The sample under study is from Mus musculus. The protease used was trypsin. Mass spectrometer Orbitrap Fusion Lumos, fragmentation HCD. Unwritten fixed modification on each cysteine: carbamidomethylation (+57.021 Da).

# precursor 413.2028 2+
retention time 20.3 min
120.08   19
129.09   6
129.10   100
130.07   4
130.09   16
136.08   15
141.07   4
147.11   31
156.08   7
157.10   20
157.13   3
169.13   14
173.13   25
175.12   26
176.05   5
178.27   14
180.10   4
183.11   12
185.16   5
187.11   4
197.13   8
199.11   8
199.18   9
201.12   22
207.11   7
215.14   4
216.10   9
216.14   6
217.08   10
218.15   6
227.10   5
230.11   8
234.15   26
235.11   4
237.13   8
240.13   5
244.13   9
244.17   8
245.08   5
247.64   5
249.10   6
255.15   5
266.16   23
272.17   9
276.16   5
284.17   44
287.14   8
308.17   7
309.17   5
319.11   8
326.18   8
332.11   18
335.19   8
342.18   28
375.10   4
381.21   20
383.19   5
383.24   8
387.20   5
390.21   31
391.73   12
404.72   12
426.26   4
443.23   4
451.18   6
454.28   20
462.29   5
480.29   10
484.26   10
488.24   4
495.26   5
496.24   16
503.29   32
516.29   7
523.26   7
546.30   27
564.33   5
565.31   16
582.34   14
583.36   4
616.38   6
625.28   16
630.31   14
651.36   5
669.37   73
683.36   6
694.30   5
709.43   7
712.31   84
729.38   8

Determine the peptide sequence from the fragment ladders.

Precursor neutral mass is 824.391 Da (m/z 413.2028, charge state 2+).

Reading from the C-terminal end, the y series starts at water plus a proton (19.018):
y1 147.11: +128.09 = K
y2 234.15: +87.04 = S
y3 381.21: +147.06 = F
y4 496.24: +115.03 = D
y5 625.28: +129.04 = E
y6 712.31: +87.03 = S
Remainder from the last y ion to MH+: 113.09 = L/I

The match is ISEDFSK (calculated mass 824.392 Da). The mass differences alone cannot distinguish L from I.

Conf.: 99%
Fragment matches: 147.11 = y1, 234.15 = y2, 381.21 = y3, 496.24 = y4, 625.28 = y5, 712.31 = y6, 201.12 = b2, 129.10 = y1-H2O, 130.09 = y1-NH3, 216.14 = y2-H2O, 694.30 = y6-H2O, 183.11 = b2-H2O, 173.13 = a2, 332.11 = int(SED), 120.08 = imm(F)